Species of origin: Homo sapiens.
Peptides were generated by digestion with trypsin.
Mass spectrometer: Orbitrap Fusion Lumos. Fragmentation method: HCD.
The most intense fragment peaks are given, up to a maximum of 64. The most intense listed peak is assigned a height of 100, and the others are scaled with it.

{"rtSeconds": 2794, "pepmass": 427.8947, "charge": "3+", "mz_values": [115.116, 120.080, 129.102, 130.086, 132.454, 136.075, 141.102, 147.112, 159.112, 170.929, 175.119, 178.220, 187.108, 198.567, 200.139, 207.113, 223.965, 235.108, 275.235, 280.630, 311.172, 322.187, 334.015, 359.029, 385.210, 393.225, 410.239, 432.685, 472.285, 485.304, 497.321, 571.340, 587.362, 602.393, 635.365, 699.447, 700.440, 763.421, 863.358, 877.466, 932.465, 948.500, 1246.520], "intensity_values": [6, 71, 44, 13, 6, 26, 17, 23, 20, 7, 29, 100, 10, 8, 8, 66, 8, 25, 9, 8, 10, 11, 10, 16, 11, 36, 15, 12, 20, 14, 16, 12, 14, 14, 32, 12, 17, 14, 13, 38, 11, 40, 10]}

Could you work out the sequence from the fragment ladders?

From precursor m/z 427.8947 and charge 3+, the neutral mass comes to 1280.662 Da.

y ions: C-terminus first, starting mass water plus a proton (19.018):
y1 175.119: +156.101 = R
y2 322.187: +147.068 = F
y3 393.225: +71.038 = A
y? 635.365: +242.140 = a mass that would fit E + L/I, or K + N
y? 763.421: +128.056 = Q
y? 877.466: +114.045 = N
y? 948.500: +71.034 = A
Interval from the last y ion to the full peptide (MH+): 333.17 = a gap that this step does not resolve

Reading, N- to C-terminus: <gap 333.17>ANQ<gap 242.140>AFR (unresolved stretches are given as masses).

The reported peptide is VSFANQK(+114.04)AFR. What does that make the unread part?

VSF accounts for the 333.17 gap (calc. 333.169).
K(+114.04) accounts for the 242.140 gap (calc. 242.138).
Total: 1280.663 Da calculated, 1280.662 Da from the precursor.

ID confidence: 99%
Peaks accounted for:
- y1, 175.119
- y2, 322.187
- y3, 393.225
- y4, 635.365
- y5, 763.421
- y6, 877.466
- y7, 948.500
- b2, 187.108
- a2, 159.112
- imm. F, 120.080